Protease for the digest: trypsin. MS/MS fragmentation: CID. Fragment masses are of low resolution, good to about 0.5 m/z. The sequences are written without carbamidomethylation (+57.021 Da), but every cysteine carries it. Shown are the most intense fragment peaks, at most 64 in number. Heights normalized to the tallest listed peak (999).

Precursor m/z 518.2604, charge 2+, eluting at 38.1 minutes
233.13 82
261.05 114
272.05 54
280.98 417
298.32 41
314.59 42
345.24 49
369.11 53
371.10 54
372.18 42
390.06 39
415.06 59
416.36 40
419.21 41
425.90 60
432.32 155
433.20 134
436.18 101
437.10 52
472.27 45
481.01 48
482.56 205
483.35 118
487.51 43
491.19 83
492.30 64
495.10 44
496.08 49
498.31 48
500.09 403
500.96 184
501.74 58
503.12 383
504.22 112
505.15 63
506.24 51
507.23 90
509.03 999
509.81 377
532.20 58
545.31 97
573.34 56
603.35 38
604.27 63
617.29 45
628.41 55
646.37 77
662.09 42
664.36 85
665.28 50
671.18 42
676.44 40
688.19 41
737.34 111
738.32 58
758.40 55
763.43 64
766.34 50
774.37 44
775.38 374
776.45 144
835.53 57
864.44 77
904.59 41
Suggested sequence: MEETLSGLR (99%)
Mods: none
Formula: C42H74N12O16S
Precursor error: -0.4 ppm
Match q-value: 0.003
Neutral mass: 1034.506 Da
Assigned peaks: 233.13 a2; 261.05 b2; 345.24 y3; 390.06 b3; 432.32 y4; 491.19 b4; 509.03 parent-18^2+; 545.31 y5; 604.27 b5; 628.41 y6-18; 646.37 y6; 758.40 y7-17; 775.38 y7; 776.45 y7 13C